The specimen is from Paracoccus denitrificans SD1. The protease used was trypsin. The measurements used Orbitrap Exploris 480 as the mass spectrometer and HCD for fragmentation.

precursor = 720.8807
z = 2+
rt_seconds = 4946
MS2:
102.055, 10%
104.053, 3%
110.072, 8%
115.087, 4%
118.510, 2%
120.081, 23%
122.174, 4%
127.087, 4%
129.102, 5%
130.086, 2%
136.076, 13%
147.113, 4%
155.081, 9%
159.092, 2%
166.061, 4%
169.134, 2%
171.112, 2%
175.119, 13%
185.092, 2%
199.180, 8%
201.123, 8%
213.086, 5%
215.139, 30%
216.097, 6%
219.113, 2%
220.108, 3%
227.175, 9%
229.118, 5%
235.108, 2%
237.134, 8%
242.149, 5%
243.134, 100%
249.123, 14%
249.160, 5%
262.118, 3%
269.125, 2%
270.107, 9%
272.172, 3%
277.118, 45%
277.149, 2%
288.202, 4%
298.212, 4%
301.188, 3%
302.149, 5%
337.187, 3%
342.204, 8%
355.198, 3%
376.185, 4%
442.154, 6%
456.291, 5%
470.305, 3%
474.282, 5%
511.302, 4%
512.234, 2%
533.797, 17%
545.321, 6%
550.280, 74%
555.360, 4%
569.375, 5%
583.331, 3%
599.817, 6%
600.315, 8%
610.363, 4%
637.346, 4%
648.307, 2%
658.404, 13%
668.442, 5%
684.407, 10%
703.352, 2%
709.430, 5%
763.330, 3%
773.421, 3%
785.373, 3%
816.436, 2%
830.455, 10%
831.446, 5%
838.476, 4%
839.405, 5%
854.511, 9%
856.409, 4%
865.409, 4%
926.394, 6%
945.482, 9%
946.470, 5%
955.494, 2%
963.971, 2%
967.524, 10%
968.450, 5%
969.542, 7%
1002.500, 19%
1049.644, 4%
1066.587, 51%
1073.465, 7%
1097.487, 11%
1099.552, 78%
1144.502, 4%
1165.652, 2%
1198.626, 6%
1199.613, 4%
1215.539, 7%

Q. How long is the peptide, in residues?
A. Peptide length = 13 residues.

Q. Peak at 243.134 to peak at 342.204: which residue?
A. Taking the difference yields 99.070, in agreement with valine (V), residue mass 99.068.

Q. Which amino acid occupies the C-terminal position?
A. That is arginine (R).

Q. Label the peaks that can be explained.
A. 175.119 = y1 +R | 288.202 = y2 +L | 474.282 = y3 +W | 545.321 = y4 +A | 658.404 = y5 +L | 773.421 = y6 +D | 830.455 = y7 +G | 945.482 = y8 +D | 1002.500 = y9 +G | 1099.552 = y10 +P | 550.280 = y10^2 | 1198.626 = y11 +V | 599.817 = y11^2 | 243.134 = b2 +IE | 342.204 = b3 +V | 215.139 = a2 | 127.087 = internal-PG-CO | 155.081 = internal-PG | 201.123 = internal-EV-CO | 229.118 = internal-EV | 270.107 = internal-PGD | 442.154 = internal-PGDGD | 102.055 = immonium E | 159.092 = immonium W | 600.315 = y11^2 isotope

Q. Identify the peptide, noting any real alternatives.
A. IEVPGDGDLAWLR
Certainty: 99%
Alternative assignments: none close
Probably mixed in: VHGPFVSDEEVEEVVNHLK (3+, m/z 721.70): 147.113 = y1 | 237.134 = b2 | 511.302 = y4 | 610.363 = y5 | 637.346 = b6 | 838.476 = y7 | 839.405 = b8 | 967.524 = y8 | 968.450 = b9 | 1066.587 = y9 | 1097.487 = b10